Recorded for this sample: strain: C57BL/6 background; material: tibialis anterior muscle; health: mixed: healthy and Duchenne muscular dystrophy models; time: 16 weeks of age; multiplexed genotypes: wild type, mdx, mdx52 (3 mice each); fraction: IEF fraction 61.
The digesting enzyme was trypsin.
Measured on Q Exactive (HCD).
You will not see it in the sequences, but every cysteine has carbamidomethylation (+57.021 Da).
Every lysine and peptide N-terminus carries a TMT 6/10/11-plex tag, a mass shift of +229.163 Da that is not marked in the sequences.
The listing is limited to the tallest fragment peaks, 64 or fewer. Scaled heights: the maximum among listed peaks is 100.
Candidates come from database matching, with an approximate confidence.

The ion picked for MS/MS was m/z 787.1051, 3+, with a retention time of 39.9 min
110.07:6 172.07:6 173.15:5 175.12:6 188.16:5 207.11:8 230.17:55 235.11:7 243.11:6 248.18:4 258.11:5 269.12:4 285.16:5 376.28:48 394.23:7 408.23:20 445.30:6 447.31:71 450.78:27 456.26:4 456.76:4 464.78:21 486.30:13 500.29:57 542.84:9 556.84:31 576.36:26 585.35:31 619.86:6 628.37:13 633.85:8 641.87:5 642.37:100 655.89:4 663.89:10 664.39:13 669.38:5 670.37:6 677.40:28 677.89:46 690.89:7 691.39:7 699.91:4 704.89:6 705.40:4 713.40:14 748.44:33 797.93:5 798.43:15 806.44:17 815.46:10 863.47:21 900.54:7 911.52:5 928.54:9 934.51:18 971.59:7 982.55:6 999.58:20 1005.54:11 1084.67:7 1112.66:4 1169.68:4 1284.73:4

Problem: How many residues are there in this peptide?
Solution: 19 residues.

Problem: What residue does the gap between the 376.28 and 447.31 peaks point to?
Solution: The spacing comes out at 71.03. That corresponds to alanine (A), residue mass 71.04.

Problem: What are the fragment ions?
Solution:
- y1, 376.28
- y2, 447.31
- y3, 576.36
- y4, 677.40
- y5, 748.44
- y6, 863.47
- y7, 934.51
- y8, 1005.54
- b5, 815.46
- b5²⁺, 408.23
- b6, 928.54
- b6²⁺, 464.78
- b7, 999.58
- b7²⁺, 500.29
- b8, 1112.66
- b8²⁺, 556.84
- b9, 1169.68
- b9²⁺, 585.35
- b10²⁺, 642.37
- b11²⁺, 677.89
- b12²⁺, 713.40
- b14²⁺, 806.44
- b4-NH3, 670.37
- b5-NH3, 798.43
- b6-NH3, 911.52
- b6-NH3²⁺, 456.26
- b7-NH3, 982.55
- b10-NH3²⁺, 633.85
- b12-NH3²⁺, 704.89
- b14-NH3²⁺, 797.93
- a6, 900.54
- a7, 971.59
- a8, 1084.67
- internal GN, 172.07
- internal GNA, 243.11
- internal AAD, 258.11
- internal LGN, 285.16
- cleaved tag, 230.17
- b6-NH3²⁺ 13C, 456.76

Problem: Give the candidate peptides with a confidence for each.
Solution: TREAQLALGNAAADATEAK
Certainty: 99%
Alternatives: none in contention

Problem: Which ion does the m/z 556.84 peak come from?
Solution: m/z 556.84 = b8²⁺; the first 8 residues (TREAQLAL), charge 2+.

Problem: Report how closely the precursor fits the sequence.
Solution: The mass error is +1.1 ppm, as the calculated m/z is 787.1042.